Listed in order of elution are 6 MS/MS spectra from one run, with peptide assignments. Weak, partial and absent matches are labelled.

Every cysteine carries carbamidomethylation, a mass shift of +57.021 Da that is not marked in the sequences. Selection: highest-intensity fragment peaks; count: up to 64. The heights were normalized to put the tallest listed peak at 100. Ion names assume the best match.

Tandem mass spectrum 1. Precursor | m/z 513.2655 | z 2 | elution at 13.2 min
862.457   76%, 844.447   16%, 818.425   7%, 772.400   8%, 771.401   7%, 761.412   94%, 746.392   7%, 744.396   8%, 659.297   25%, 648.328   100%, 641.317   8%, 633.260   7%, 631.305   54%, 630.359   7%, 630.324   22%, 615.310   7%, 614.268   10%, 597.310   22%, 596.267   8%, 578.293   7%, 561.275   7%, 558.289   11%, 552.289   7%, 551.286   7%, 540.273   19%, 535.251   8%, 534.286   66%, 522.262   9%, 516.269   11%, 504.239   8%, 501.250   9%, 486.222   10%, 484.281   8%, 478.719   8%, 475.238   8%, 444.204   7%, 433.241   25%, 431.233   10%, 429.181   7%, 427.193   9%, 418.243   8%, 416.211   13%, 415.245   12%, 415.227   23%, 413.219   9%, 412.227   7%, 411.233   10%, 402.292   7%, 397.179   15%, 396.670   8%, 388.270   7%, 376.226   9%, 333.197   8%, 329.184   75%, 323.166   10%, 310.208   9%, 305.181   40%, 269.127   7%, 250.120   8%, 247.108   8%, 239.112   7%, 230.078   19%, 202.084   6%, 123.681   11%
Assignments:
  305.181 y3 +TGK
  433.241 y4 +Q
  534.286 y5 +T
  648.328 y6 +N
  761.412 y7 +L
  862.457 y8 +T
  415.227 y4-H2O
  416.211 y4-NH3
  630.324 y6-H2O
  631.305 y6-NH3
  844.447 y8-H2O
  247.108 b2-H2O
  329.184 int(TLN)
Likeliest peptide: YTLNTQTGK, probability 0.98

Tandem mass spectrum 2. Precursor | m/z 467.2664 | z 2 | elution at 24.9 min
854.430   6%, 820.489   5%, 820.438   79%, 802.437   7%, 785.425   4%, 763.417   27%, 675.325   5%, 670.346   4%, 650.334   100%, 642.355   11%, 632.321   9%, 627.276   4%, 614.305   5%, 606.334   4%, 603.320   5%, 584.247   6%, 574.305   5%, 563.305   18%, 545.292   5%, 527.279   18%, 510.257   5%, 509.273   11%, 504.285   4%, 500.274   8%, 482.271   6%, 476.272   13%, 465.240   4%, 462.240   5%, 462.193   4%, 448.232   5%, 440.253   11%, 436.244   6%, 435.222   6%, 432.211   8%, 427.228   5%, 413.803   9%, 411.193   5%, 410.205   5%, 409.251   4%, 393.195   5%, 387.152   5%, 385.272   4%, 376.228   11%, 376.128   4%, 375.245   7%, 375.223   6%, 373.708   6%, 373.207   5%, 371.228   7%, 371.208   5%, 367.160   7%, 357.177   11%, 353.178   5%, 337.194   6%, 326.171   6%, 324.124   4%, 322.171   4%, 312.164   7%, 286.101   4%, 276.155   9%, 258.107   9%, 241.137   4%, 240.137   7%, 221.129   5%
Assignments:
  276.155 y2 +EK
  375.223 y3 +V
  476.272 y4 +T
  563.305 y5 +S
  650.334 y6 +S
  763.417 y7 +L
  820.438 y8 +G
  371.228 b4
  545.292 y5-H2O
  632.321 y6-H2O
  373.207 y7-H2O^2
  440.253 b5-H2O
Likeliest peptide: LGLSSTVEK, probability 0.99

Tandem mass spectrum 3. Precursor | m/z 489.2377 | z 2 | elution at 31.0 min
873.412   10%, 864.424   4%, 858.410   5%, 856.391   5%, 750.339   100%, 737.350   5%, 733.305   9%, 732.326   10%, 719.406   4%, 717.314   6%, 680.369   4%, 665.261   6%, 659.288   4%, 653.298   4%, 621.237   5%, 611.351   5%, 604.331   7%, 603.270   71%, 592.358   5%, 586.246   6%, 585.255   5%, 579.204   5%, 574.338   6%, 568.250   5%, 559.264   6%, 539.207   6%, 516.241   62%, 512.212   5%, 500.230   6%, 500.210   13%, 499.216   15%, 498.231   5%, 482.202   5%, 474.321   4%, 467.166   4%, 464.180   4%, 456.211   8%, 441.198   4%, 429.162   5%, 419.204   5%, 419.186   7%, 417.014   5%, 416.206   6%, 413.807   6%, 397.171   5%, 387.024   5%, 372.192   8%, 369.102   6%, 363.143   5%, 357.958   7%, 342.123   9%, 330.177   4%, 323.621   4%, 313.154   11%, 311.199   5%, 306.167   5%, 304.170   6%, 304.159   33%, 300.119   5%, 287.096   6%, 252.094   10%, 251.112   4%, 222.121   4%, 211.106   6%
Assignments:
  304.159 y2 +ER
  419.186 y3 +D
  516.241 y4 +P
  603.270 y5 +S
  750.339 y6 +F
  498.231 y4-H2O
  499.216 y4-NH3
  585.255 y5-H2O
  586.246 y5-NH3
  732.326 y6-H2O
  733.305 y6-NH3
  211.106 b2-NH3
  300.119 int(SPD)
  429.162 int(SPDE)
Likeliest peptide: NLFSPDER, probability 0.95

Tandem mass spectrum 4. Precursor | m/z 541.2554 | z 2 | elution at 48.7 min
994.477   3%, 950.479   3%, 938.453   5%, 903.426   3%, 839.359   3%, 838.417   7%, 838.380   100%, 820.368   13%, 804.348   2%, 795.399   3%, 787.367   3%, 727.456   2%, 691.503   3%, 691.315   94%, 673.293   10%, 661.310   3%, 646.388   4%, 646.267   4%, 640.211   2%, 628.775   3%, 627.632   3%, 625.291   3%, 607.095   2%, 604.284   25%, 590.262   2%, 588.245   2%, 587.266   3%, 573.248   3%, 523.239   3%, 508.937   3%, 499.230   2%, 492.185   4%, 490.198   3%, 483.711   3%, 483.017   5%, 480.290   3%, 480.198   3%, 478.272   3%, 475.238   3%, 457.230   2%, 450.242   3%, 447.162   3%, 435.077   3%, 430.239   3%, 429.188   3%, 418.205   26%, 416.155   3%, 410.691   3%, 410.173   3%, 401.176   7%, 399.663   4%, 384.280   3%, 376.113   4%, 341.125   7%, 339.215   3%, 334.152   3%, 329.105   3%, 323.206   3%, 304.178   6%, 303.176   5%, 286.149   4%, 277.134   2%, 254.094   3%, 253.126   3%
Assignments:
  303.176 y3 +GAR
  418.205 y4 +D
  604.284 y5 +W
  691.315 y6 +S
  838.380 y7 +F
  994.477 y9 +GV
  286.149 y3-NH3
  401.176 y4-NH3
  820.368 y7-H2O
  410.691 y7-H2O^2
Likeliest peptide: SGVFSWDGAR, probability 0.98

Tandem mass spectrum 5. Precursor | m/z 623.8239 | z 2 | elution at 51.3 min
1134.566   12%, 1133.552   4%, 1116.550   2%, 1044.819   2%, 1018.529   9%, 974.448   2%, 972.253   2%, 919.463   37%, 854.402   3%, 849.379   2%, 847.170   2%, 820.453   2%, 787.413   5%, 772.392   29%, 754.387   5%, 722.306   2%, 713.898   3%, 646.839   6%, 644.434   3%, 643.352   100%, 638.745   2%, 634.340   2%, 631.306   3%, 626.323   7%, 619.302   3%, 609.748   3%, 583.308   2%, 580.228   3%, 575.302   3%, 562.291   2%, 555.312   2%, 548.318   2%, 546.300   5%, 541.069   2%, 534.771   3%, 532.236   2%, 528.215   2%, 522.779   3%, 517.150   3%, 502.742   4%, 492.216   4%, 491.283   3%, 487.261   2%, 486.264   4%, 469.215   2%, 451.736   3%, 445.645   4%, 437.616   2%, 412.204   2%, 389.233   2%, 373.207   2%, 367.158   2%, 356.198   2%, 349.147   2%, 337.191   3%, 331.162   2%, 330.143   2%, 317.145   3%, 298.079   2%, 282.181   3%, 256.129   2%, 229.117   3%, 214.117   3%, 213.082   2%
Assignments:
  546.300 y6
  643.352 y7 +P
  772.392 y8 +E
  919.463 y9 +F
  1018.529 y10 +V
  1133.552 y11 +D
  229.117 b2 +ID
  626.323 y7-NH3
  754.387 y8-H2O
  214.117 int(VGG)
  256.129 int(PGT)
Likeliest peptide: IDVFEPGTVGGR, probability 0.98

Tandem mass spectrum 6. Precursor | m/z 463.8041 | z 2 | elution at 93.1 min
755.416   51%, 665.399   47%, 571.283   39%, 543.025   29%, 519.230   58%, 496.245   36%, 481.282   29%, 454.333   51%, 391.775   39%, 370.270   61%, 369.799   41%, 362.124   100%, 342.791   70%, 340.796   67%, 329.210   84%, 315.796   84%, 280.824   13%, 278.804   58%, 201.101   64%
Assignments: -
Likeliest peptide: unidentified

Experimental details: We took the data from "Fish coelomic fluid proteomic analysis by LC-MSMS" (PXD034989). The study characterises the proteome of rainbow trout coelomic fluid and looks for proteins that explain why salmonid eggs stay viable after ovulation. Coelomic fluid from three salmonid species was compared with ovarian fluid from non-salmonid fishes. Rainbow trout coelomic fluid was also fractionated by gel filtration and anion exchange, and the fractions that preserved egg viability were analysed. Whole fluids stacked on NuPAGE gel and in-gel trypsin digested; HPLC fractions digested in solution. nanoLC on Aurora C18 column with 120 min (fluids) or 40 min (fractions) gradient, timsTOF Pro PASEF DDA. Proteolysis was carried out with trypsin. Measurements were performed with timsTOF Pro as the instrument.